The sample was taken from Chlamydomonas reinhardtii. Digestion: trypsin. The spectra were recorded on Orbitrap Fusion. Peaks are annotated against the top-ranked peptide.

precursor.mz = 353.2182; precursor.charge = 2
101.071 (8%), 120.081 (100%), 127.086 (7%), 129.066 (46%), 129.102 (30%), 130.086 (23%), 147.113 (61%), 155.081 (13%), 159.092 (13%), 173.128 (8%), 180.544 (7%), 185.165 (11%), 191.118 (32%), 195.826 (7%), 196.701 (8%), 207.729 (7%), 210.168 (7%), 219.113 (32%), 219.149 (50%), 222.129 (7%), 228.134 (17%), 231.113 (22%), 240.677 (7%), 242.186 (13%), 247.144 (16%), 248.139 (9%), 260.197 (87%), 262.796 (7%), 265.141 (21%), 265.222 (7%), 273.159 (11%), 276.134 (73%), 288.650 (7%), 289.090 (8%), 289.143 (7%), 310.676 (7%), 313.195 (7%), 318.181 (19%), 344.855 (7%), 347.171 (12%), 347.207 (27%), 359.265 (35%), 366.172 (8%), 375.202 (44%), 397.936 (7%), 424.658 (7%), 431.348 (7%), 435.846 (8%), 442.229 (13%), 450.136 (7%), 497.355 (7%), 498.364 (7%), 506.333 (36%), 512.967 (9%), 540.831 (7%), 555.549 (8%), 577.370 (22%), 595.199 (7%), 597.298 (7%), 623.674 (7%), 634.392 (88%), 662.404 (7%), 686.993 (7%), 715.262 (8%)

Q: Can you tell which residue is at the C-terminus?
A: It is lysine (K).

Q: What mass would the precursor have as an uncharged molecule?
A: The m/z less the proton mass (1.00728), all multiplied by 2, is 704.422 Da.

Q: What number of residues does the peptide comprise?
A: Its length is 7 residues.

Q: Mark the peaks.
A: {"y1 +K": 147.11, "y2 +I": 260.20, "y3 +V": 359.27, "y4 +F": 506.33, "y5 +A": 577.37, "y6 +G": 634.39, "b2 +AG": 129.07, "b4 +AF": 347.17, "y1-H2O": 129.10, "y1-NH3": 130.09, "y2-H2O": 242.19, "a2": 101.07, "internal-AF-CO": 191.12, "internal-AF": 219.11, "internal-FV-CO": 219.15, "internal-FV": 247.14, "internal-GAF": 276.13, "internal-AFV": 318.18, "internal-GAFV": 375.20, "immonium F": 120.08}

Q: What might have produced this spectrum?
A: AGAFVIK
Conf.: near certain
Runners-up: n/a

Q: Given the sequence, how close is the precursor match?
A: theoretical_mz=353.2183; error=-0.4 ppm.